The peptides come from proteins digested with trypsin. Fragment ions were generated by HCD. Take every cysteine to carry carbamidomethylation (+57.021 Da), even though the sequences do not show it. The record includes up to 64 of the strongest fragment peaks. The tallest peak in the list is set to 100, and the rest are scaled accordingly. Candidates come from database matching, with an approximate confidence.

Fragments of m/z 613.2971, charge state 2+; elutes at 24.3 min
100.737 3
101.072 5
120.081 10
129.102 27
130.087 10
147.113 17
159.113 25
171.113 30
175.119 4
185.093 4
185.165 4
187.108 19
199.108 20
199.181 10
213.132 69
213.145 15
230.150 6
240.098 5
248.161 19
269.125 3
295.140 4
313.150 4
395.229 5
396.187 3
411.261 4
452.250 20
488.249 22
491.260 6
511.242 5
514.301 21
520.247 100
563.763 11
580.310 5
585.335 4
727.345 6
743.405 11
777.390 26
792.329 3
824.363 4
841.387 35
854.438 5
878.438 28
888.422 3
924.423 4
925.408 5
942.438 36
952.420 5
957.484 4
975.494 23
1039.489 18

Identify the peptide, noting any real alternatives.
VSPTNM[Oxidation]QGFTK, probability 0.99

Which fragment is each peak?
ion	m/z
imm Q	101.072
imm F	120.081
y1-H2O	129.102
y1-NH3	130.087
y1	147.113
a2	159.113
PT-CO internal	171.113
SP internal	185.093
b2	187.108
PT internal	199.108
y2-H2O	230.150
y2	248.161
PTN-H2O internal	295.140
PTN internal	313.150
y3	395.229
y4	452.250
y9-CH4SO(2+)	488.249
y9-H2O(2+)	511.242
y9(2+)	520.247
y10(2+)	563.763
y5	580.310
y6	727.345
y7-CH4SO	777.390
y7-NH3	824.363
y7	841.387
y8-CH4SO	878.438
y8-H2O	924.423
y8-NH3	925.408
y8	942.438
y9-CH4SO	975.494
y9	1039.489

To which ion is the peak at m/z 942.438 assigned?
The ion y8 gives the peak at m/z 942.438; it corresponds to the last 8 residues (TNMQGFTK), charge 1+.

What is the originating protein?
Histone deacetylase 3 (HDAC3, O15379, Homo sapiens), residues 73 to 83.